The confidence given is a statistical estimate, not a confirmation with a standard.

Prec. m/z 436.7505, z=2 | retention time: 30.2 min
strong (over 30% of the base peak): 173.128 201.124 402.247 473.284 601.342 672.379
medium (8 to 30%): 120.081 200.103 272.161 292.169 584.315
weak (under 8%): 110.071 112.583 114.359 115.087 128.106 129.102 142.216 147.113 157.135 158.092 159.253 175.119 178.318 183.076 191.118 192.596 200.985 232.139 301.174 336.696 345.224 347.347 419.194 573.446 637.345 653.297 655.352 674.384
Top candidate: SLAQAGLGR
P(correct): 0.99
Also possible: none
Formula: C36H65N13O12 | Theoretical neutral mass: 871.4876 Da | Share of listed intensity explained: 83% | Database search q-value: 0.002 | Neutral mass: 871.486 Da
Matched peaks: 175.12 [y1 +R], 232.14 [y2 +G], 345.22 [y3 +L], 402.25 [y4 +G], 473.28 [y5 +A], 601.34 [y6 +Q], 301.17 [y6^2], 672.38 [y7 +A], 336.70 [y7^2], 201.12 [b2 +SL], 272.16 [b3 +A], 158.09 [y1-NH3], 584.32 [y6-NH3], 655.35 [y7-NH3], 173.13 [a2], 200.10 [internal AQ]

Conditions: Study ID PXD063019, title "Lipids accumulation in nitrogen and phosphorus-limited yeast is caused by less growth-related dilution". The study covers Yarrowia lipolytica and Rhodotorula toruloides. Cryomilled cells lysed in SDS, reduced, NEM-alkylated, methanol-chloroform precipitated, UPS2 spiked, LysC/trypsin digested, medium-pH reverse-phase fractionated into 24 fractions; label-free DDA on nLC-1200 with Orbitrap Fusion Lumos, 90-min gradient. The sample: strain: IFO0880; material: cells; method: label-free data-dependent acquisition, Orbitrap Fusion Lumos. enzyme=trypsin. The method of fragmentation was HCD.